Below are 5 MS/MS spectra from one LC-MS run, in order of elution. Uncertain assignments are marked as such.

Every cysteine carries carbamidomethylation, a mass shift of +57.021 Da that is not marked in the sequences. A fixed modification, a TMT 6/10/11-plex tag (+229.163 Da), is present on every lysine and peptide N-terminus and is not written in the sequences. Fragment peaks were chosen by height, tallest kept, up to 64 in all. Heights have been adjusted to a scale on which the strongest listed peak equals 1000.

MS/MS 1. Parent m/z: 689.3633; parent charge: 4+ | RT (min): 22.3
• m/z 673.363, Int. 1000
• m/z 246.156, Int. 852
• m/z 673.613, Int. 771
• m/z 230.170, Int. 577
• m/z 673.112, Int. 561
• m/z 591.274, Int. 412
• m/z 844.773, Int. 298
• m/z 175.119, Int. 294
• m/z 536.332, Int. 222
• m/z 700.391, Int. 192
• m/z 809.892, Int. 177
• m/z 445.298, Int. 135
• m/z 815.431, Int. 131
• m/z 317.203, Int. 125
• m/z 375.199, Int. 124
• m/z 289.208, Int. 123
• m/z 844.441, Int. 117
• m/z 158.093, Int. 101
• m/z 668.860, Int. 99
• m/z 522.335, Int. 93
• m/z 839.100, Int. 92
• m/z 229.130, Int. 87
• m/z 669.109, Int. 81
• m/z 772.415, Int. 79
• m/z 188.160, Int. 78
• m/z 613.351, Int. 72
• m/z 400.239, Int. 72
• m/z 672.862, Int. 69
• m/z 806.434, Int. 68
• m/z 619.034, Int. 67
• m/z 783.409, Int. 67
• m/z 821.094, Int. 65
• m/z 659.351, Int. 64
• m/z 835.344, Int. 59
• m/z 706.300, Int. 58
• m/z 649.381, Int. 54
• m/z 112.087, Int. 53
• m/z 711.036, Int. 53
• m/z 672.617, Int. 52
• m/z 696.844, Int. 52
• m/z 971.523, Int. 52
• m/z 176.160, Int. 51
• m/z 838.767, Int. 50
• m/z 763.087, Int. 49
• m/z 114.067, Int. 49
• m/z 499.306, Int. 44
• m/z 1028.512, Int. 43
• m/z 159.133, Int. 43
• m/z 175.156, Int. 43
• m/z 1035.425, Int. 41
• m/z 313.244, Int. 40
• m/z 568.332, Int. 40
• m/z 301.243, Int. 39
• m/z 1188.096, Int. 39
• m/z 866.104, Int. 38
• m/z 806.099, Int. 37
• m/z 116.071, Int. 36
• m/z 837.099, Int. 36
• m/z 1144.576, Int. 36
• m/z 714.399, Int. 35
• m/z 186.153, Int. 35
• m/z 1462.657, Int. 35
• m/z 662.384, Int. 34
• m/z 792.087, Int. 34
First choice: SM(+15.99)VNTKPEKAEEDSEEAR isolated at M+1 [0.99]
Matched intensity: 67%
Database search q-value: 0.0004
Stretches of unproven order: M2-T5, P7-E8, A10-E11, S14-E15
Ion assignments: Imm-R-NH3 112.09, y1-NH3 158.09, y1 175.12, y2-NH3 229.13, intact tag 230.17, y2 246.16, a1 289.21, b1 317.20, y3 375.20, b2-CH4SO 400.24, b3-CH4SO 499.31, b6++ 568.33, y5 591.27, b4-CH4SO 613.35, y13+++ 659.35, b8-NH3++ 672.86, precursor-CH4SO++++ 673.11, precursor-CH4SO++++ 13C 673.36, precursor-CH4SO++++ 13C2 673.61, y10++ 696.84, y6 706.30, b5-CH4SO 714.40, y12++ 809.89, y7 835.34, y9 1035.43

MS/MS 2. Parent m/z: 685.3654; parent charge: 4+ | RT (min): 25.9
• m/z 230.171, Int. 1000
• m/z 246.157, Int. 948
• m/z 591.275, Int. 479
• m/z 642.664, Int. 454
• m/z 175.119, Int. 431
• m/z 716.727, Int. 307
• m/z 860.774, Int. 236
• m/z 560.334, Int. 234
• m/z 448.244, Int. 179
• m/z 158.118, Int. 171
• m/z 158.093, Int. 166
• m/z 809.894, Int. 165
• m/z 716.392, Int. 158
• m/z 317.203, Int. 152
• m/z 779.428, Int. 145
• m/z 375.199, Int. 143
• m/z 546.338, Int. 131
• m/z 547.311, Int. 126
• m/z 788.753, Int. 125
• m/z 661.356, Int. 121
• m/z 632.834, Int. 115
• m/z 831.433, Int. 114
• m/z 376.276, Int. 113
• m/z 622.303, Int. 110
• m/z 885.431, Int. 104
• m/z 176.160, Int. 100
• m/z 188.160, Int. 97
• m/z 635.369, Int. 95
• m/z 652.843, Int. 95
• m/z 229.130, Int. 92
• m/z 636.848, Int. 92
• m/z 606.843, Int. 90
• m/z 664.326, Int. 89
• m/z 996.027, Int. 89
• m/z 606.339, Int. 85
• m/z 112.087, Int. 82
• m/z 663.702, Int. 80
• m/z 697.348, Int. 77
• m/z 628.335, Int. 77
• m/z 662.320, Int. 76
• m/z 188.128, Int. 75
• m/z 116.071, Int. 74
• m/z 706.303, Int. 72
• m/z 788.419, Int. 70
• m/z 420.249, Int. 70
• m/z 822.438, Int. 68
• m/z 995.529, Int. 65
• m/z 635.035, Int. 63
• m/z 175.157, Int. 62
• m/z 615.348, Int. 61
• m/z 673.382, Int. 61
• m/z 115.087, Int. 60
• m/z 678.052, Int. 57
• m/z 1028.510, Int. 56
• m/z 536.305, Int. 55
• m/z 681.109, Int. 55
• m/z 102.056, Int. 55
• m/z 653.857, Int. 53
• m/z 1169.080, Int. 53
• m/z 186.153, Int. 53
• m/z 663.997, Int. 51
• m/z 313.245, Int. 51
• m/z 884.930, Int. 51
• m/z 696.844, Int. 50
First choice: SMVNTKPEKAEEDSEEAR isolated at M+1 [0.99]
Matched intensity: 62%
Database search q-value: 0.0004
Stretches of unproven order: T5-K6, P7-E8, K9-E11, S14-E15
Ion assignments: Imm-E 102.06, Imm-R-NH3 112.09, y1-NH3 158.09, y1 175.12, y2-NH3 229.13, intact tag 230.17, y2 246.16, b1 317.20, y3 375.20, a2 420.25, b2 448.24, b3 547.31, b6++ 560.33, y5 591.28, b11+++ 635.04, b11+++ 13C 635.37, b4 661.36, b8++ 673.38, b12+++ 678.05, y10++ 696.84, y10++ 13C 697.35, y6 706.30, b13+++ 716.39, b13+++ 13C 716.73, b15+++ 788.42, b15+++ 13C 788.75, y12++ 809.89, b16+++ 831.43

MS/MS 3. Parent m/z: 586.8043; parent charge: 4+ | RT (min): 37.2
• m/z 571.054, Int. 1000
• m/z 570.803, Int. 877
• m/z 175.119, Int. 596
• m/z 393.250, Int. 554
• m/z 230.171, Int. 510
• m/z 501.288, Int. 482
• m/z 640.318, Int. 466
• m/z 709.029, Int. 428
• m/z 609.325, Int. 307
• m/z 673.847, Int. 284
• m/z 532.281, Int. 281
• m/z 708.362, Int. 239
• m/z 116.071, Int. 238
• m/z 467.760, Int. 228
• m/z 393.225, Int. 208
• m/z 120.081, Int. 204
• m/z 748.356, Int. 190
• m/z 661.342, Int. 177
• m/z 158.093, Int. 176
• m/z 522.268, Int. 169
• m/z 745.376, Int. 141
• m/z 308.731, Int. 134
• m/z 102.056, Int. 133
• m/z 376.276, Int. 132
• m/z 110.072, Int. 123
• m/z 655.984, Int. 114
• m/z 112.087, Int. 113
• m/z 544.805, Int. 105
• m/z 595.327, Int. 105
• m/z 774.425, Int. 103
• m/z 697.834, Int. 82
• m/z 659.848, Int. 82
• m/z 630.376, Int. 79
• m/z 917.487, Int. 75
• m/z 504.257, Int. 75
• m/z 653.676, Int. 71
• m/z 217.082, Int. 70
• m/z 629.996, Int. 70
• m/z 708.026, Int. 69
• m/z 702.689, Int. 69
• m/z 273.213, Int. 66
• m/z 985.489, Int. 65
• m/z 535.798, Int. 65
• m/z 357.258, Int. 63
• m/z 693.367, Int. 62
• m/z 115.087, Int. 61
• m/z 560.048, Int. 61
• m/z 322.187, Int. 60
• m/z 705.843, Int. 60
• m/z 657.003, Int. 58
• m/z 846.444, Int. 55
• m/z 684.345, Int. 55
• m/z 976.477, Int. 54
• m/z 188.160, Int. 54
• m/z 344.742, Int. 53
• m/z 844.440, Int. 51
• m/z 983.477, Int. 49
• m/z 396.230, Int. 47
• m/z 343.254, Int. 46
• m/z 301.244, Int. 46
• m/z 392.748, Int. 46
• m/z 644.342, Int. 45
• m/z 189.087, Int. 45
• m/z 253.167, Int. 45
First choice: M(+15.99)KDTDSEEE(+14.02)IREAFR [0.90]
Matched intensity: 54%
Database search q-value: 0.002
Stretches of unproven order: M1-D3, S6-E7, I10-R11
Ion assignments: Imm-E 102.06, Imm-R-NH3 112.09, Imm-F 120.08, y1-NH3 158.09, y1 175.12, intact tag 230.17, y2 322.19, y3 393.23, y6++ 396.23, y7++ 467.76, y4-H2O 504.26, y4 522.27, y8++ 532.28, precursor-CH4SO++++ 570.80, precursor-CH4SO++++ 13C 571.05, y10++ 640.32, y5-NH3 661.34, y11++ 697.83, b8++ 705.84, y12++ 748.36, y6-NH3 774.43, y7-NH3 917.49

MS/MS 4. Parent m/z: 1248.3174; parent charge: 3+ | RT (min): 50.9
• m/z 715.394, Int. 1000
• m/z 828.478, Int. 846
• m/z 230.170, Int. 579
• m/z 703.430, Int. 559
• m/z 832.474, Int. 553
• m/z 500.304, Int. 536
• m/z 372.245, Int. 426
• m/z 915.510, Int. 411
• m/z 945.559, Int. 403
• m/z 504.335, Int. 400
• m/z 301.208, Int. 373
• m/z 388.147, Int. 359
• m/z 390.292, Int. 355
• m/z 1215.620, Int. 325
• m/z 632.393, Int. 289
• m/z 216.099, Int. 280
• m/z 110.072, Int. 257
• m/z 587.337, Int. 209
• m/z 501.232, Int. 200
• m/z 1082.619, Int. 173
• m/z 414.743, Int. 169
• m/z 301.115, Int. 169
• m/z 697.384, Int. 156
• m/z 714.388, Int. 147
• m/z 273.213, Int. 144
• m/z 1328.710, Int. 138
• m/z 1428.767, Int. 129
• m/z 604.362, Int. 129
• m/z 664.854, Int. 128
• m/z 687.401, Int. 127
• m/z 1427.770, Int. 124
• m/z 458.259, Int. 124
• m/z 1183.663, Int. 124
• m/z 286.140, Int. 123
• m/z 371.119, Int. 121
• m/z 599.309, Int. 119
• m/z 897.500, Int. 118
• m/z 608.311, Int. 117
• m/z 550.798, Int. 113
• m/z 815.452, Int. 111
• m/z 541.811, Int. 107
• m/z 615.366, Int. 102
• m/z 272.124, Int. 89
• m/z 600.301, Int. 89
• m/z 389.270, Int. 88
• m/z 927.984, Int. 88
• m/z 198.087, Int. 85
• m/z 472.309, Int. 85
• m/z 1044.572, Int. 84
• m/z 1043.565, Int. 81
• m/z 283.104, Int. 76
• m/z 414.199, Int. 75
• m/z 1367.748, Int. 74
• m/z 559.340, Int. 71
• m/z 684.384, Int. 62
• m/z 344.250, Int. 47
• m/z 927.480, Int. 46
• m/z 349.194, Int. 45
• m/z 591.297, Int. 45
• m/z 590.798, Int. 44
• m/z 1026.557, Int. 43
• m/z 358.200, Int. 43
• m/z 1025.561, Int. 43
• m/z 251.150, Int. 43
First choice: no reliable match

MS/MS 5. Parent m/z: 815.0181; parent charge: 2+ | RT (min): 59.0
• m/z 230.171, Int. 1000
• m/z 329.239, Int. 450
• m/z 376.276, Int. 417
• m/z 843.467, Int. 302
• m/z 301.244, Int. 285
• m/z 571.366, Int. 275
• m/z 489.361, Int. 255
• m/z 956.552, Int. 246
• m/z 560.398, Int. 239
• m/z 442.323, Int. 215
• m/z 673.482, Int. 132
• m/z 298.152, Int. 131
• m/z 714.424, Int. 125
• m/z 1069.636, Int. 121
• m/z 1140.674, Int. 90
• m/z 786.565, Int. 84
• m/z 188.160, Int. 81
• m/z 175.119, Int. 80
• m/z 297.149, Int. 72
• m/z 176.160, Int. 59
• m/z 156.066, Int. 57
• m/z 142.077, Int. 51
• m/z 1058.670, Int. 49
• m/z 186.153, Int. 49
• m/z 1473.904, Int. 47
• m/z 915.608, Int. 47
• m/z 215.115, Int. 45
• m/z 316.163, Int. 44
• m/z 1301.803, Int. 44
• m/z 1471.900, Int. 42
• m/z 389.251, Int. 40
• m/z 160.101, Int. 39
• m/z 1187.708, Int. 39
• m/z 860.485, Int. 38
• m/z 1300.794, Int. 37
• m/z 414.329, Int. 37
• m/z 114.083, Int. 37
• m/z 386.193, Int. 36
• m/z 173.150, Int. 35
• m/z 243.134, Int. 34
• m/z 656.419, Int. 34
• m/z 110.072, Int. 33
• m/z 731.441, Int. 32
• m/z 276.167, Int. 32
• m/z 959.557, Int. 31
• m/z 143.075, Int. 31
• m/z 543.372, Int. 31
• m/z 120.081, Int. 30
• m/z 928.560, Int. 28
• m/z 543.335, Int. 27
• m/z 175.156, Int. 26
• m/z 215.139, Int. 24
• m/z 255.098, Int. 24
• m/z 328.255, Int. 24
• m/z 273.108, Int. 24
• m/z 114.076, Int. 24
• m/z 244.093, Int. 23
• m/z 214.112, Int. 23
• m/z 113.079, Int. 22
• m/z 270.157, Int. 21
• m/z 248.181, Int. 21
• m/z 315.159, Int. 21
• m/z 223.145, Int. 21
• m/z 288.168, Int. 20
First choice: VLEE(+14.02)ELLALK [0.90]
Matched intensity: 76%
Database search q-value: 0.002
Stretches of unproven order: none
Ion assignments: int(LE-CO) 215.14, intact tag 230.17, int(LE) 243.13, int(EE(+14.02)-H2O) 255.10, int(EE(+14.02)) 273.11, a1 301.24, b1 329.24, y1 376.28, int(LEE(+14.02)) 386.19, a2 414.33, b2 442.32, y2 489.36, a3 543.37, y3 560.40, b3 571.37, y4 673.48, b4 714.42, y5 786.57, b5 843.47, y6 915.61, a6 928.56, b6 956.55, y7 1058.67, b7 1069.64, b8 1140.67, y8 1187.71, y9 1300.79, y9 13C 1301.80

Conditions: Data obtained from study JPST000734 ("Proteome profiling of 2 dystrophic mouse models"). Sample source (organism): Mus musculus. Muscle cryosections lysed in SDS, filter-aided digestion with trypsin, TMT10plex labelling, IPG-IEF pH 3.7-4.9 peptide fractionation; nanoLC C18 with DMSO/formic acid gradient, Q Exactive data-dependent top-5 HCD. Sample details: strain: C57BL/6 background; material: tibialis anterior muscle; health: mixed: healthy and Duchenne muscular dystrophy models; time: 16 weeks of age; multiplexed genotypes: wild type, mdx, mdx52 (3 mice each); fraction: IEF fraction 52. Digested with trypsin. Measured on Q Exactive (HCD).